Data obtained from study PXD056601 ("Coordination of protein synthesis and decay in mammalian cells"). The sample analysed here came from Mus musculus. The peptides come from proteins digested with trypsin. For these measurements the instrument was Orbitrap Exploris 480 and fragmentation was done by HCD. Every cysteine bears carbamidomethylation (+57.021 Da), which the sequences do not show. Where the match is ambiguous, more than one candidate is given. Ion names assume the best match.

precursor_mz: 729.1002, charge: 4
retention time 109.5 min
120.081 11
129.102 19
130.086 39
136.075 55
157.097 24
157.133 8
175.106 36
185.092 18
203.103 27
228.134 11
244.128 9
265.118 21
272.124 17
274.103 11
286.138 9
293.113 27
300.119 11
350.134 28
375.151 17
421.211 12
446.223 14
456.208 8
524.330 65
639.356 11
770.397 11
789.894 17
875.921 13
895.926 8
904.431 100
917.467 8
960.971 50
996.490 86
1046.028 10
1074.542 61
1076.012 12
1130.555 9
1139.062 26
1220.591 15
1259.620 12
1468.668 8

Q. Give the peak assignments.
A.
y4: 524.330
y5 +D: 639.356
y6 +M: 770.397
y7 +F: 917.467
y11: 1259.620
y13++ +RY: 789.894
y15++ +GD: 875.921
y16++ +G: 904.431
y17++ +I: 960.971
y18++ +A: 996.490
y19++ +V: 1046.028
y20++ +G: 1074.542
y21++ +E: 1139.062
b2 +TT: 203.103
b4 +DG: 375.151
b13: 1220.591
y21-NH3++: 1130.555
b2-H2O: 185.092
b3-H2O: 300.119
b5-H2O: 456.208
b18-H2O++: 895.926
a2: 175.106
int(GV-CO): 129.102
int(GV): 157.097
int(GVA): 228.134
int(YE-CO): 265.118
int(DGV): 272.124
int(TDG): 274.103
int(EGV): 286.138
int(YE): 293.113
int(YEG): 350.134
imm. F: 120.081
imm. Y: 136.075

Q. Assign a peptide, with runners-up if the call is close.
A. TTDGVYEGVAIGGDRYPGSTFMDHVLR, firm

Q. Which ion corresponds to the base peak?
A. Ion: y16++. m/z: 904.431. Corresponds to the last 16 residues (GGDRYPGSTFMDHVLR), charge 2+.